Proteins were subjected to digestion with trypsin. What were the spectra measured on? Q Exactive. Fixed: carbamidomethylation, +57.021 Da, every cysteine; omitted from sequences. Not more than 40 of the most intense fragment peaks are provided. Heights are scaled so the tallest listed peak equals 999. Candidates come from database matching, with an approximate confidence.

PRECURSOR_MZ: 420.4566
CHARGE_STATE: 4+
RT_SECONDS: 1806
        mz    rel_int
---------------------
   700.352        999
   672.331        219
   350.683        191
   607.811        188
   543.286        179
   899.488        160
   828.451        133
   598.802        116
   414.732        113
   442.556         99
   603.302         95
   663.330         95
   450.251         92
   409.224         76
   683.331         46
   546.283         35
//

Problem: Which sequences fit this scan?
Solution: TSFEEWAKPGHFSR 0.99

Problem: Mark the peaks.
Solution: 350.683 = y6^2, 409.224 = y3, 414.732 = y7^2, 450.251 = y8^2, 543.286 = y9^2, 546.283 = y4, 598.802 = y10-H2O^2, 603.302 = y5, 607.811 = y10^2, 663.330 = y11-H2O^2, 672.331 = y11^2, 683.331 = y6-NH3, 700.352 = y6, 828.451 = y7, 899.488 = y8

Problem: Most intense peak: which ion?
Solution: The peak at m/z 700.352 belongs to y6, i.e. the last 6 residues (PGHFSR), charge 1+.